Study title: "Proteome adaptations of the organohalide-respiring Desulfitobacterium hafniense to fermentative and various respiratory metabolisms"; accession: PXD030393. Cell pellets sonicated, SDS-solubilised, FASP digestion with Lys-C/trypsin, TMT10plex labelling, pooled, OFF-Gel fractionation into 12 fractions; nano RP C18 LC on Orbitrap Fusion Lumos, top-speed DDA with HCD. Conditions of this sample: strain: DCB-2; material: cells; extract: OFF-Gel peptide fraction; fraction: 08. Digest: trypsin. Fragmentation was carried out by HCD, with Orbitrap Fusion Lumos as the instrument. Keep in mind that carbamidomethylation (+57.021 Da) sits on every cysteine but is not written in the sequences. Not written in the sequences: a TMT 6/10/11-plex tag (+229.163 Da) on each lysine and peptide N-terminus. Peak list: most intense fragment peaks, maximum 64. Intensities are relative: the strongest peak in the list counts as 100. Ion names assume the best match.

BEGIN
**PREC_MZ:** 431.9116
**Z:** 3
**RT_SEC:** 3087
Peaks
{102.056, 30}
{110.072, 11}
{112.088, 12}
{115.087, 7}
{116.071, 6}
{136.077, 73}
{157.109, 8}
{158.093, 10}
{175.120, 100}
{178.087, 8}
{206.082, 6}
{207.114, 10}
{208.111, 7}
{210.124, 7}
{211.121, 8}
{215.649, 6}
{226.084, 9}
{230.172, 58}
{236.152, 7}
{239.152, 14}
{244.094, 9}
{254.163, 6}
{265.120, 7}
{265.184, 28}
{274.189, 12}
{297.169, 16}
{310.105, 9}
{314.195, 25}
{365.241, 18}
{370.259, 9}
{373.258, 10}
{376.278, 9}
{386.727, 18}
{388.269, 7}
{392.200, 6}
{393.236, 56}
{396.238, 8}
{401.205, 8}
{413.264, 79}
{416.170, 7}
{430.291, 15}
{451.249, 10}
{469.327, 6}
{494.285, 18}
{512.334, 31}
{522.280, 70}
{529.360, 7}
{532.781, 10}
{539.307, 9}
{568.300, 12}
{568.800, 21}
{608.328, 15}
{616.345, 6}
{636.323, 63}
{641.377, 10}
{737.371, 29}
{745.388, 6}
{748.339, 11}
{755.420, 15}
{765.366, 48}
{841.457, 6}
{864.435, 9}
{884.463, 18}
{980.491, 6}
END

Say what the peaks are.
175.120 = y1; 430.291 = y3; 215.649 = y3²⁺; 529.360 = y4; 265.184 = y4²⁺; 386.727 = y6²⁺; 451.249 = y7²⁺; 393.236 = b1; 522.280 = b2; 636.323 = b3; 765.366 = b4; 864.435 = b5; 157.109 = y1-H2O; 158.093 = y1-NH3; 314.195 = y2-NH3; 413.264 = y3-NH3; 512.334 = y4-NH3; 641.377 = y5-NH3; 755.420 = y6-NH3; 884.463 = y7-NH3; 748.339 = b4-NH3; 365.241 = a1; 494.285 = a2; 608.328 = a3; 737.371 = a4; 226.084 = int EN-H2O; 244.094 = int EN; 102.056 = immonium E; 112.088 = immonium R-NH3; 136.077 = immonium Y; 230.172 = tag ion

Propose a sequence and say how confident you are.
YENEVVRR, 0.99

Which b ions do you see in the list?
b1, b2, b3, b4 and b5.

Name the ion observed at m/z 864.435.
Ion b5 is the peak at m/z 864.435: the first 5 residues (YENEV), charge 1+.

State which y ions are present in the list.
y1, y3, y4, y6 and y7.

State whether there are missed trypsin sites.
Missed cleavages: 1; C-terminal to R7.